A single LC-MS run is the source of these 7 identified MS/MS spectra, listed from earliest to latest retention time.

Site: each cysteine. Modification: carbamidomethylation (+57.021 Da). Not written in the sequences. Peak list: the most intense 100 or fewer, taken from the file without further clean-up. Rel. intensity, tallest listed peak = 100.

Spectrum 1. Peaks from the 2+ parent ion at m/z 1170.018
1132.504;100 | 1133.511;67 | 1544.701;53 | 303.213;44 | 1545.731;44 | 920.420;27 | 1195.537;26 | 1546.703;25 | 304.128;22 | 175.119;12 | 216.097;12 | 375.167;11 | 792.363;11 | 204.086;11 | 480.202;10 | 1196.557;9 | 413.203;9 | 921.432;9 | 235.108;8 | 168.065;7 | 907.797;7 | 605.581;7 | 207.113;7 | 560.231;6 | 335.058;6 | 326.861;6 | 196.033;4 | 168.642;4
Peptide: SFSASQADPLSDPDQMNEDKR with an M+1 precursor
P(correct): 0.90
Cleavages seen: 8 of 20
Organism: Homo sapiens
Peaks accounted for: 175.119 -> y1, 303.213 -> y2, 792.363 -> y6, 920.420 -> y7, 1132.504 -> y9, 1544.701 -> y13, 235.108 -> b2, 480.202 -> b5, 304.128 -> b3-H2O, 375.167 -> b4-H2O, 207.113 -> a2, 216.097 -> SQ internal, 413.203 -> DPLS internal, 1133.511 -> y9+i

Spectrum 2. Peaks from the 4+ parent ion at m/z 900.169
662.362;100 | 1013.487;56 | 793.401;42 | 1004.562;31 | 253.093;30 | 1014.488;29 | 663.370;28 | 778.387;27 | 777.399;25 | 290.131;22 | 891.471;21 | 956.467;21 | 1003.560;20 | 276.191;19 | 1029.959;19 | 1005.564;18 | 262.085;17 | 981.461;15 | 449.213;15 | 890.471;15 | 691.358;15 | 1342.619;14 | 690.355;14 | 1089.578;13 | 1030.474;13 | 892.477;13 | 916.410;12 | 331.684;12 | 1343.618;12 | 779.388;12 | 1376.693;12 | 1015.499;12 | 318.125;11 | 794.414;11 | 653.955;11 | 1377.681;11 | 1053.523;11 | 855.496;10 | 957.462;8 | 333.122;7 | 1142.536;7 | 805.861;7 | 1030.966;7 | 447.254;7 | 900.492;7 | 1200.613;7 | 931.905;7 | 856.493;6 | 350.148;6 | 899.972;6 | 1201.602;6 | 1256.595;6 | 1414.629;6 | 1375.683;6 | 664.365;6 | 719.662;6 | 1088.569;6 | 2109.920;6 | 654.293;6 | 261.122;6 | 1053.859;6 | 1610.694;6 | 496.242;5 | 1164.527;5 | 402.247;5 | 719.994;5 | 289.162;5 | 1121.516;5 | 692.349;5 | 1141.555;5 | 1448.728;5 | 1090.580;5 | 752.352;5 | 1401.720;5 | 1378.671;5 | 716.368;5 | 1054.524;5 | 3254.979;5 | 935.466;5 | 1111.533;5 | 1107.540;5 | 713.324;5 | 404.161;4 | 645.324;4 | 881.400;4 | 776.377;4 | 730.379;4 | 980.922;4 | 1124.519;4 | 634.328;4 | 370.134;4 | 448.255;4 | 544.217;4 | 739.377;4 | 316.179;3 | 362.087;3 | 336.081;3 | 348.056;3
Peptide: VPHDPVALEEHFRDDDEGPVSNQGYMPYLNR with an M+1 precursor
P(correct): 0.90
Cleavages seen: 11 of 30
Organism: Homo sapiens
Peaks accounted for: 289.162 -> y2, 402.247 -> y3, 662.362 -> y5, 331.684 -> y5(2+), 793.401 -> y6, 956.467 -> y7, 1013.487 -> y8, 1141.555 -> y9, 1342.619 -> y11, 449.213 -> b4, 716.368 -> b7, 1029.959 -> b18(2+), 752.352 -> b20(3+), 776.377 -> y6-NH3, 1124.519 -> y9-NH3, 316.179 -> b3-H2O, 350.148 -> PHD internal, 663.370 -> y5+i, 957.462 -> y7+i, 1014.488 -> y8+i, 1015.499 -> y8+2i, 1343.618 -> y11+i

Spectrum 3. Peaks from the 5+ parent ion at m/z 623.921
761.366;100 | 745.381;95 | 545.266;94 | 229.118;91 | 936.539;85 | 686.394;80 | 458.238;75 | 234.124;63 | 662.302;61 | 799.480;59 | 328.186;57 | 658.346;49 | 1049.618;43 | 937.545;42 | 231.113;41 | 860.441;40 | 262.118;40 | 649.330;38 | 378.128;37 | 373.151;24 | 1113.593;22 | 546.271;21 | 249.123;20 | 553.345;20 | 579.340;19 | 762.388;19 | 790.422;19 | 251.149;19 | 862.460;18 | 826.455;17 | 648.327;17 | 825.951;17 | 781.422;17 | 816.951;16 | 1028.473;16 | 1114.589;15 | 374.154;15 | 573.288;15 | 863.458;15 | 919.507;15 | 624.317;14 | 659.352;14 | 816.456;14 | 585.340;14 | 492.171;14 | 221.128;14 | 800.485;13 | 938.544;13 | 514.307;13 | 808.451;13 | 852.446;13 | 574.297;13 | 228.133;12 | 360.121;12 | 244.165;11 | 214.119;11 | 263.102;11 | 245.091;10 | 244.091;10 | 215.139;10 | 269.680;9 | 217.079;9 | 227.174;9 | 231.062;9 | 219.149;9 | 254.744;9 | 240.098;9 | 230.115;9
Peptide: TSKETDVVNFDDIASSENLLHLTANRPK with an M+1 precursor
P(correct): 0.90
Cleavages seen: 12 of 27
Organism: Homo sapiens
Peaks accounted for: 244.165 -> y2, 514.307 -> y4, 585.340 -> y5, 686.394 -> y6, 799.480 -> y7, 936.539 -> y8, 1049.618 -> y9, 790.422 -> y14(2+), 825.951 -> y15(2+), 662.302 -> b6, 761.366 -> b7, 860.441 -> b8, 919.507 -> y8-NH3, 781.422 -> y14-H2O(2+), 816.951 -> y15-H2O(2+), 378.128 -> FDD internal, 492.171 -> NFDD internal, 800.485 -> y7+i, 826.455 -> y15(2+)+i, 937.545 -> y8+i, 938.544 -> y8+2i

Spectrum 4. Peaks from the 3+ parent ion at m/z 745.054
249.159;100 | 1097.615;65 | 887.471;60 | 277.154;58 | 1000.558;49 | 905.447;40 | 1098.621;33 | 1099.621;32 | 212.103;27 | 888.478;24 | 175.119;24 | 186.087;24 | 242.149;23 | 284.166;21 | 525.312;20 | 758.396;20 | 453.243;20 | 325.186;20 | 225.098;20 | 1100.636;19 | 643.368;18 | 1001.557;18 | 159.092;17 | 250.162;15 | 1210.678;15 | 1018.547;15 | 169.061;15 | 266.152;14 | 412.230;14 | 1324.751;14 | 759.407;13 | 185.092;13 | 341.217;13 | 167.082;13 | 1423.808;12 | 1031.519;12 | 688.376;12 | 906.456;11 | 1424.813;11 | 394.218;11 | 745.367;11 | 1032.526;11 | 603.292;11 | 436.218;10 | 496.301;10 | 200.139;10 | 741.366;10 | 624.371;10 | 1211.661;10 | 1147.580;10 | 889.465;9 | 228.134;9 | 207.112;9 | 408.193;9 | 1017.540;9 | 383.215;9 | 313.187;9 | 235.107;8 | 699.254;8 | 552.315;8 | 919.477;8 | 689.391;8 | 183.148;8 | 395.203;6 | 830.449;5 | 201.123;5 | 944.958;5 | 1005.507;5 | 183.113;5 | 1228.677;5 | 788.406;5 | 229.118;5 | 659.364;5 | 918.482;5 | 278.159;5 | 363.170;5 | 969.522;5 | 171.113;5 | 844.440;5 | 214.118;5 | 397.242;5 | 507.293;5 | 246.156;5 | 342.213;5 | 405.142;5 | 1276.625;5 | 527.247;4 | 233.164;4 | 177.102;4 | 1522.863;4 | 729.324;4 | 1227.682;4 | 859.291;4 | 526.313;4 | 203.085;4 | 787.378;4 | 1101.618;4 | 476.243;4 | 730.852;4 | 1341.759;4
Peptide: YLMASDPNLQVLGAAYIQHK with an M+1 precursor
P(correct): 0.90
Cleavages seen: 9 of 19
Organism: Homo sapiens
Peaks accounted for: 412.230 -> y3, 525.312 -> y4, 688.376 -> y5, 830.449 -> y7, 887.471 -> y8, 1000.558 -> y9, 1227.682 -> y11, 277.154 -> b2, 408.193 -> b3, 394.218 -> y3-H2O, 395.203 -> y3-NH3, 249.159 -> a2, 242.149 -> LGA internal, 313.187 -> LGAA internal, 325.186 -> PNL internal, 341.217 -> LQV internal, 405.142 -> MASD internal, 453.243 -> PNLQ internal, 552.315 -> PNLQV internal, 250.162 -> a2+i, 278.159 -> b2+i, 526.313 -> y4+i, 888.478 -> y8+i, 1001.557 -> y9+i, 1228.677 -> y11+i

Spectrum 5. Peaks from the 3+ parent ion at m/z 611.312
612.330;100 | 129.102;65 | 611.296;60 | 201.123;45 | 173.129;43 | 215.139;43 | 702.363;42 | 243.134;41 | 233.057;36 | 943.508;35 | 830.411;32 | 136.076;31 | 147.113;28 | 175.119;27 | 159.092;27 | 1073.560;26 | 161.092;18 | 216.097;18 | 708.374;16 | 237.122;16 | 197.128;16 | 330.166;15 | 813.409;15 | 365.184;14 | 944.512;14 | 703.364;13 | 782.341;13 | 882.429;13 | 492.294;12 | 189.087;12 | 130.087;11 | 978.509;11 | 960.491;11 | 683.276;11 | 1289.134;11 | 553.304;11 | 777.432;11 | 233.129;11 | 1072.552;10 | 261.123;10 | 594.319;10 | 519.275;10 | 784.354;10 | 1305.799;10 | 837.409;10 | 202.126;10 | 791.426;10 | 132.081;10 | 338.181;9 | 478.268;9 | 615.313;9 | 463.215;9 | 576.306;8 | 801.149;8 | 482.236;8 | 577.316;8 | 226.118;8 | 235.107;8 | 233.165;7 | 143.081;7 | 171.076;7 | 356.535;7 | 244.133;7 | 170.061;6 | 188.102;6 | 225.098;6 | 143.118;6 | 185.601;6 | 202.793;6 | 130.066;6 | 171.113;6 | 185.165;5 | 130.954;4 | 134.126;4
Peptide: TSQSLEIELQSHLSMK with an M+1 precursor
P(correct): 0.85
Cleavages seen: 8 of 15
Organism: Homo sapiens
Peaks accounted for: 147.113 -> y1, 365.184 -> y3, 478.268 -> y4, 702.363 -> y6, 830.411 -> y7, 943.508 -> y8, 1072.552 -> y9, 189.087 -> b2, 129.102 -> y1-H2O, 130.087 -> y1-NH3, 261.123 -> y2-NH3, 813.409 -> y14-NH3(2+), 171.076 -> b2-H2O, 161.092 -> a2, 330.166 -> SLE internal, 338.181 -> SHL internal, 703.364 -> y6+i, 944.512 -> y8+i, 1073.560 -> y9+i

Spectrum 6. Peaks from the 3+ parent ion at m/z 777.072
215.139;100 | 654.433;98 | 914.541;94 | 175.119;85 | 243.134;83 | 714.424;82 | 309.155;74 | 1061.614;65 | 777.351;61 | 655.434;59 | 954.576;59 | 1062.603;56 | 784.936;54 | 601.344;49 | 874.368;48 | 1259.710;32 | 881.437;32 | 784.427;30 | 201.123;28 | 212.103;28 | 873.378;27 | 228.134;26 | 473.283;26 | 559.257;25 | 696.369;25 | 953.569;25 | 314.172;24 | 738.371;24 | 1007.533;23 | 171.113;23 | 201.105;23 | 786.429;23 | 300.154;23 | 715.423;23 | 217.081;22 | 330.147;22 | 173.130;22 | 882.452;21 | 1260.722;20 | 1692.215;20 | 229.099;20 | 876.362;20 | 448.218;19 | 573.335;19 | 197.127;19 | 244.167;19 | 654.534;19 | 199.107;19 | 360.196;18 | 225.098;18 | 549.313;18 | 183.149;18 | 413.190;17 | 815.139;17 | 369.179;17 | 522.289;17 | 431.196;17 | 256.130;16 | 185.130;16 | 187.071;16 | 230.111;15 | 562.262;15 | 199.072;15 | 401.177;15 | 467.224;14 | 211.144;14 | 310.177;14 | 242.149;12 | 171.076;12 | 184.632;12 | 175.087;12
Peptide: TTPMTTQPPNPTFSLLQIGQR with an M+1 precursor
P(correct): 0.90
Cleavages seen: 11 of 20
Organism: Homo sapiens
Peaks accounted for: 175.119 -> y1, 360.196 -> y3, 473.283 -> y4, 601.344 -> y5, 714.424 -> y6, 914.541 -> y8, 1061.614 -> y9, 1259.710 -> y11, 784.427 -> y14(2+), 300.154 -> b3, 431.196 -> b4, 413.190 -> b4-H2O, 309.155 -> PPN internal, 330.147 -> TPM internal, 559.257 -> PMTTQ internal, 715.423 -> y6+i, 784.936 -> y14(2+)+i, 1260.722 -> y11+i

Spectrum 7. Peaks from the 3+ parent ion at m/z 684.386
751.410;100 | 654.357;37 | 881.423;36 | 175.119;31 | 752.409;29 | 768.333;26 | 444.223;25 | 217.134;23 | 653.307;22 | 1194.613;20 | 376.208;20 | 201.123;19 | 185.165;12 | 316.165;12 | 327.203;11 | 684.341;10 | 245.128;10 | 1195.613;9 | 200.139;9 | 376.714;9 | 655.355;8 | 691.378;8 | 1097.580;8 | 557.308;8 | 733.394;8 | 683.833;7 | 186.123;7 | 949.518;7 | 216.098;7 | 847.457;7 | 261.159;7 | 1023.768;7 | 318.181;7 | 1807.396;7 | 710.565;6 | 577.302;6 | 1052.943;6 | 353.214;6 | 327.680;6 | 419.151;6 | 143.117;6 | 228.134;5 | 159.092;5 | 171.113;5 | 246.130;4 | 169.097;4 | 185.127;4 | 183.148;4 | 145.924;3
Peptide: LVNVFLGIPFAQPPLGPDR with an M+1 precursor
P(correct): 0.90
Cleavages seen: 8 of 18
Organism: Homo sapiens
Peaks accounted for: 175.119 -> y1, 444.223 -> y4, 557.308 -> y5, 654.357 -> y6, 327.680 -> y6(2+), 751.410 -> y7, 376.208 -> y7(2+), 1097.580 -> y10, 1194.613 -> y11, 327.203 -> b3, 733.394 -> y7-H2O, 185.165 -> a2, 143.117 -> LG-CO internal, 171.113 -> LG internal, 217.134 -> PF-CO internal, 245.128 -> PF internal, 261.159 -> FL internal, 316.165 -> PFA internal, 318.181 -> FLG internal, 577.302 -> PPLGPD internal, 655.355 -> y6+i, 752.409 -> y7+i, 1195.613 -> y11+i

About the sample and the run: Taxonomy: Homo sapiens. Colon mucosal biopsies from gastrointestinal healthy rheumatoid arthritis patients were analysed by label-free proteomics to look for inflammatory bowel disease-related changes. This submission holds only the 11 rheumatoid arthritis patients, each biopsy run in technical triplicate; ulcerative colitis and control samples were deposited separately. Conditions of this sample: material: colon mucosa biopsy; clinical group: rheumatoid arthritis, gastrointestinal healthy; method: label-free LC-MS/MS, Q Exactive Plus, positive DDA. Protease for the digest: trypsin. Dissociation method: HCD.